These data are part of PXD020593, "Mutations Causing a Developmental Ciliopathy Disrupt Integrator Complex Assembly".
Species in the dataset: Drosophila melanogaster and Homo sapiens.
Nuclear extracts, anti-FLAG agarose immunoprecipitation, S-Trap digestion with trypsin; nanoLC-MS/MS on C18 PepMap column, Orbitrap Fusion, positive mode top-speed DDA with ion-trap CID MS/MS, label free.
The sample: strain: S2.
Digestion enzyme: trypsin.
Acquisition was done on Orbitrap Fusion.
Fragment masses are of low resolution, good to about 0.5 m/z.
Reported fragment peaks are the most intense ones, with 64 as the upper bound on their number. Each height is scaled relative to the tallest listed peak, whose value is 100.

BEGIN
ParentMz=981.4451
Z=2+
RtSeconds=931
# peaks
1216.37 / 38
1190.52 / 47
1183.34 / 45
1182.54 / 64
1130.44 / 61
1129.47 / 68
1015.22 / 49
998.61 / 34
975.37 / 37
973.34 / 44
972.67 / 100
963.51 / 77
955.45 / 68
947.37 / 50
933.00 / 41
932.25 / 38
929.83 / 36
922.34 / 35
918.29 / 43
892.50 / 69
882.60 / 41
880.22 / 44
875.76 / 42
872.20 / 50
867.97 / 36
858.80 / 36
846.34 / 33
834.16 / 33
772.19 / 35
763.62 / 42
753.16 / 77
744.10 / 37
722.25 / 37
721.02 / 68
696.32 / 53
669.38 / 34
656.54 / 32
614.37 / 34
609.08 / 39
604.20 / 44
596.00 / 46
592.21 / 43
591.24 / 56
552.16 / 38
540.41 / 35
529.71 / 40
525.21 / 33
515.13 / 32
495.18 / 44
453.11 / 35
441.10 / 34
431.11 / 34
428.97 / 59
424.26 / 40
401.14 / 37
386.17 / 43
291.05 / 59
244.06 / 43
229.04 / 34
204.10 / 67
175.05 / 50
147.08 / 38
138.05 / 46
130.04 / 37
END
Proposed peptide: NYDEHLKDLQDEESAR (probable, 90%)
Elemental formula: C81H124N24O33 | Theoretical neutral mass: 1960.8763 Da | Precursor mass error: -0.3 ppm | Explained intensity: 15% | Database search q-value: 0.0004 | Species: Drosophila melanogaster | Neutral mass: 1960.876 Da | Order not shown by the fragments: N1-E4, H5-L6, K7-D8, Q10-D11, E12-A15
Fragment ions: [(175.05, "y1 +R"), (591.24, "y5"), (834.16, "y7 +QD"), (947.37, "y8 +L"), (1190.52, "y10 +KD"), (721.02, "y12^2 +HL"), (772.19, "b6"), (972.67, "precursor-H2O^2")]